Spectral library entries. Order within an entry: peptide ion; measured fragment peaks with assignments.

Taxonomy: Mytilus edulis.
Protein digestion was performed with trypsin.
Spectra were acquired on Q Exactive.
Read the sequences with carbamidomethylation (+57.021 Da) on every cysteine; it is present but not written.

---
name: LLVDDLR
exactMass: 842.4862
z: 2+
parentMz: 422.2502
mz_values: [70.065,72.081,84.044,84.081,86.097,101.071,120.081,129.102,136.075,141.102,147.112,158.092,159.091,175.118,185.164,199.180,201.123,214.154,227.174,244.165,251.102,271.176,288.202,330.128,403.228,518.256,542.274,543.275,600.289,617.323,729.354,730.409]
intensity_values: [5,10,2,3,100,1,9,6,3,5,3,2,6,10,7,33,2,1,10,3,1,2,41,4,10,8,3,5,2,32,2,7]
ion: [null,"Imm-V",null,null,"Imm-L/I",null,null,null,null,null,null,"y1-NH3",null,"y1",null,"a2",null,null,"b2",null,null,"y2-NH3","y2","internal-VDD","y3","y4",null,null,null,"y5",null,"y6"]
Assignment confidence: 0.98

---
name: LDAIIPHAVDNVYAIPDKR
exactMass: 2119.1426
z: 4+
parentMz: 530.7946
mz_values: [147.112,155.117,159.077,159.091,173.128,175.118,183.112,183.149,187.070,199.179,201.123,215.138,226.118,229.116,235.118,246.126,273.135,300.154,303.213,316.112,338.181,369.198,383.201,401.220,403.161,403.231,451.762,467.223,481.243,500.284,502.277,515.293,547.291,564.242,581.267,622.318,634.291,649.339,657.840,664.368,677.344,699.308,699.417,700.328,721.367,728.331,733.362,748.380,749.386,780.371,800.382,802.413,805.465,843.357,862.474,863.392,900.497,914.421,931.495,1001.497,1047.523,1159.602,1786.574,1994.379]
intensity_values: [15,10,12,47,28,79,15,12,12,10,39,10,10,28,12,30,47,23,100,12,36,11,25,24,36,9,22,10,10,10,27,74,10,10,52,11,27,10,24,37,51,42,37,11,24,44,26,11,12,10,74,26,23,41,39,61,26,13,12,12,10,10,9,10]
ion: [null,null,null,null,null,"y1",null,null,null,null,"a2",null,null,"b2",null,null,null,"b3","y2",null,null,null,null,"y3-NH3",null,null,null,null,null,null,null,"y4",null,null,null,null,"internal-PHAVDN","b18+++",null,null,null,null,"y6",null,null,null,null,null,"y13++",null,null,null,null,null,"y7",null,null,null,null,null,null,"b11",null,null]
Assignment confidence: 0.99